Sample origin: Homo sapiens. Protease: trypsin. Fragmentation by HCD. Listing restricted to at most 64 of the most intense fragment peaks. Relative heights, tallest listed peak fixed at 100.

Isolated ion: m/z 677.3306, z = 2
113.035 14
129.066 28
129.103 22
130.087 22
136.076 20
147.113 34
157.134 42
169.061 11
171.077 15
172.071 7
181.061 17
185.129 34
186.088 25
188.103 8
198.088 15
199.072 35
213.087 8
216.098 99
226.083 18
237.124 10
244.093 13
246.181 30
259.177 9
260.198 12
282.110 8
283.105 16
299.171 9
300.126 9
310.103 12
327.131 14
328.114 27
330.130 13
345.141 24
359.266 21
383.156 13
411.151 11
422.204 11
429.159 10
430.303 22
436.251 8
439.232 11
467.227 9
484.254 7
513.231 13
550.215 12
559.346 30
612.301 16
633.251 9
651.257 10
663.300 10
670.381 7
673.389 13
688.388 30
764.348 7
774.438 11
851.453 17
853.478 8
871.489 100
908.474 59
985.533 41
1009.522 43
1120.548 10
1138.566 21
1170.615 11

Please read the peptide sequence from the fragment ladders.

For the precursor at m/z 677.3306 in charge state 2+, the neutral mass is 1352.647 Da.

The y series goes from the C-terminus, and its starting value is water plus a proton (19.018):
y1 147.113: +128.095 = K
y2 246.181: +99.068 = V
y3 359.266: +113.085 = L/I
y4 430.303: +71.037 = A
y5 559.346: +129.043 = E
y6 688.388: +129.042 = tentatively E
y7 851.453: +163.065 = Y
y8 908.474: +57.021 = G
y9 1009.522: +101.048 = T
y10 1138.566: +129.044 = E
Subtract the last y ion from the whole peptide (MH+): 215.09 = possibly N + T, or Q + S

b-ion ladder, read starting at the N-terminus, from a single proton (1.007):
b2 216.098: +215.091 = possibly N + T, or Q + S
b3 345.141: +129.043 = E

So far the sequence reads (215.091 Da)ETGY(129.042 Da)EALVK, with masses in place of the unread parts. L stands for leucine or isoleucine, which have the same mass.

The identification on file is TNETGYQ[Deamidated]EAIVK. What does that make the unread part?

- TN: calculated 215.091, observed 215.091
- Q[Deamidated]: calculated 129.043, observed 129.042
The whole peptide comes to 1352.646 Da, against 1352.647 measured.

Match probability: 0.99
Explained peaks:
147.11 y(1)
246.18 y(2)
359.27 y(3)
430.30 y(4)
559.35 y(5)
688.39 y(6)
851.45 y(7)
908.47 y(8)
1009.52 y(9)
1138.57 y(10)
216.10 b(2)
345.14 b(3)
129.10 y(1)-H2O
130.09 y(1)-NH3
670.38 y(6)-H2O
1120.55 y(10)-H2O
198.09 b(2)-H2O
199.07 b(2)-NH3
327.13 b(3)-H2O
328.11 b(3)-NH3
429.16 b(4)-NH3
188.10 a(2)
157.13 internal AI-CO
185.13 internal AI
226.08 internal NE-H2O
244.09 internal NE
330.13 internal Q[Deamidated]EA
136.08 imm Y